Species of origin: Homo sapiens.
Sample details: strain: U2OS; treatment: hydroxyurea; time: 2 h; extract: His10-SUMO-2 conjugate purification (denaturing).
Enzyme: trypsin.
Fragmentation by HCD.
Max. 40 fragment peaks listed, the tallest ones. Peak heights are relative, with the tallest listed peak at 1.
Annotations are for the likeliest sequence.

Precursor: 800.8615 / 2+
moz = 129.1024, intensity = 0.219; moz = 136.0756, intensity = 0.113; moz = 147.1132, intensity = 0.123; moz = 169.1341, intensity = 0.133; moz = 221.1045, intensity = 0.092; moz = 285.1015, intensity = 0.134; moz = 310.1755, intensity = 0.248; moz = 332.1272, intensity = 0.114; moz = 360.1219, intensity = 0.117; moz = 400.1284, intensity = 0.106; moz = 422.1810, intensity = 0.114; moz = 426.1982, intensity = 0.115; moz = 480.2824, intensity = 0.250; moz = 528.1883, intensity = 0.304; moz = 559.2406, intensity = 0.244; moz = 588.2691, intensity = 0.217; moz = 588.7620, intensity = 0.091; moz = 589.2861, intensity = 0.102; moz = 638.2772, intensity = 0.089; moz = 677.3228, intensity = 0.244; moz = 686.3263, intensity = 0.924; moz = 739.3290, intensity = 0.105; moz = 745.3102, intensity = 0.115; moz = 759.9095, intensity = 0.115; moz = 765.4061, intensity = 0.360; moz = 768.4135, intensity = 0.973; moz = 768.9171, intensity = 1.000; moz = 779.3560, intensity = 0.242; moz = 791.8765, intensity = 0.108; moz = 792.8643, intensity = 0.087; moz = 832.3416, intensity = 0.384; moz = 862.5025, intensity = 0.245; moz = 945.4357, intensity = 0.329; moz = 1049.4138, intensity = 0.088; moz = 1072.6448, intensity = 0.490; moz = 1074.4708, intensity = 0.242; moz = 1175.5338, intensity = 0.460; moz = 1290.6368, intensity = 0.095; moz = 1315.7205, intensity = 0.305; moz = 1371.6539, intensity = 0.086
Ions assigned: y11++ = 686.3263; y9 = 1175.5338; y6 = 832.3416; y7 = 945.4357; y4 = 559.2406; y11-H2O++ = 677.3228; y8 = 1074.4708; y9++ = 588.2691; b4 = 426.1982; y5 = 745.3102; y3 = 422.1810; b6-H2O = 638.2772; y11 = 1371.6539
Match: [Carbamyl]-GEPVTELSWHSC[Carbamidomethyl]R (confidence 99%)
PTMs: carbamylation on the N-terminus and carbamidomethylation on C12; Formula: C67H101N21O23S; Theoretical neutral mass: 1599.7100 Da; Mass error: -1.0 ppm; Matched intensity: 36%; Backbone bonds with an ion: 8 of 12; Organism: Homo sapiens; Measured neutral mass: 1599.708 Da; Order not shown by the fragments: G1-E2, P3-V4, S11-R13